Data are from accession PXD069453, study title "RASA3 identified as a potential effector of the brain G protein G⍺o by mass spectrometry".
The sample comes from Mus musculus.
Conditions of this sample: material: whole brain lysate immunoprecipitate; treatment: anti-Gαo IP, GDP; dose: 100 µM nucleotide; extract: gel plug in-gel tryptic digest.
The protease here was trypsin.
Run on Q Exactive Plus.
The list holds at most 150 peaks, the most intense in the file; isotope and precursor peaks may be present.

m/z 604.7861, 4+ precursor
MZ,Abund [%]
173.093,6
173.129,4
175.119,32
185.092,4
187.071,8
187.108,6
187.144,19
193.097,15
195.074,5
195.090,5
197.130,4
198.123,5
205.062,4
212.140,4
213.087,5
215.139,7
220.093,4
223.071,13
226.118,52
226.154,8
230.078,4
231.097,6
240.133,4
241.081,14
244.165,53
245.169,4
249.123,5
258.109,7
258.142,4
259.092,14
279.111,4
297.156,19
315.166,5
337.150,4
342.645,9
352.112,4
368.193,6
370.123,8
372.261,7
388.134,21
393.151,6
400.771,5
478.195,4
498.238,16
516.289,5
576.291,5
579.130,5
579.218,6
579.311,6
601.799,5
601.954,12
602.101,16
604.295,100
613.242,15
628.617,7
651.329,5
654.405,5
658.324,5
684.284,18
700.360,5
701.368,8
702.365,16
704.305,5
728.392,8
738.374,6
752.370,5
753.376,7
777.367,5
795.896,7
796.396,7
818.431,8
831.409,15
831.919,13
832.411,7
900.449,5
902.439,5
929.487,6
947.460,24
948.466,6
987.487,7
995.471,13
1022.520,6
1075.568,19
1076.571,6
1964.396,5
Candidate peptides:
#1 [Acetyl]-ESEPQAAADATEVKESTEEKPK (0.90)
PTMs: acetylation on the N-terminus
Precursor mass error: -5.6 ppm
Share of listed intensity explained: 35%
Cleavages seen: 12 of 21
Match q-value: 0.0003
Taxon: Mus musculus
Measured neutral mass: 2415.115 Da
Order not fixed by the main ion series: E1-S2, P4-Q5, A10-V13, S16-E19, P21-K22
Peak annotations: 244.165 = y2 +PK, 372.261 = y3 +K, 818.431 = y7, 947.460 = y8 +E, 1075.568 = y9 +K, 738.374 = y13(2+), 795.896 = y14(2+) +D, 831.409 = y15(2+) +A, 902.439 = y17(2+) +AA, 259.092 = b2 +[Acetyl]-ES, 388.134 = b3 +E, 613.242 = b5 +PQ, 684.284 = b6 +A, 226.154 = y2-H2O, 579.311 = y10-NH3(2+), 241.081 = b2-H2O, 370.123 = b3-H2O, 231.097 = a2, 258.109 = int. AAD, 297.156 = int. PQA, 368.193 = int. PQAA, 245.169 = y2 isotope, 796.396 = y14(2+) isotope, 948.466 = y8 isotope, 1076.571 = y9 isotope